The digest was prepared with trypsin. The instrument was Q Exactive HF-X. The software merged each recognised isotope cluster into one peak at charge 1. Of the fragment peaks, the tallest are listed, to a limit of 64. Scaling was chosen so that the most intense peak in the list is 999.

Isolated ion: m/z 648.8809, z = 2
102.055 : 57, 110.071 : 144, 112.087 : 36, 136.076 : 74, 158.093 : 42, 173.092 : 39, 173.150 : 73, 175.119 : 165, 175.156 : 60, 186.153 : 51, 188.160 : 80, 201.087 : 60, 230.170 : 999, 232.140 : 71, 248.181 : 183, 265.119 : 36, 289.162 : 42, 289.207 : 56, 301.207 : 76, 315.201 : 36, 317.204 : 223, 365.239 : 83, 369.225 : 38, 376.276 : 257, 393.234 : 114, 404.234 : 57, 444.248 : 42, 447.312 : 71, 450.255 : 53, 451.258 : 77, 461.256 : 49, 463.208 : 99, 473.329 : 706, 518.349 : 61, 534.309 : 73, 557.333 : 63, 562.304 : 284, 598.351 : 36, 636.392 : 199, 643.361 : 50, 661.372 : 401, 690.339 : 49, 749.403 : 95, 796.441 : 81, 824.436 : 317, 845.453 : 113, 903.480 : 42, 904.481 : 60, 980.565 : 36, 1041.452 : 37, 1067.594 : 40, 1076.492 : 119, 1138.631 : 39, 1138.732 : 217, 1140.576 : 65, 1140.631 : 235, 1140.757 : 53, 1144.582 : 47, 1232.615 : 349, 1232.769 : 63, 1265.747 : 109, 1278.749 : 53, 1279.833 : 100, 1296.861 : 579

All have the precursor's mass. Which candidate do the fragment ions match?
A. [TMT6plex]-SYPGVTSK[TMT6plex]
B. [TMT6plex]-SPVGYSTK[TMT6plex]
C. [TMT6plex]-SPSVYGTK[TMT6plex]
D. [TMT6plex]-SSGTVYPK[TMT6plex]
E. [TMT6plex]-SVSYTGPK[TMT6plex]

Pick D, [TMT6plex]-SSGTVYPK[TMT6plex]. The b and y ions that match come to 3 for A, 3 for B, 3 for C, 10 for D and 5 for E.

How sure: very high
Assignments:
  136.076 immonium Y
  230.170 whole tag
  289.207 a1
  317.204 b1
  376.276 y1
  404.234 b2
  461.256 b3
  473.329 y2
  534.309 a4
  562.304 b4
  636.392 y3
  643.361 b5-H2O
  661.372 b5
  796.441 a6
  824.436 b6
  903.480 b7-H2O
  980.565 y7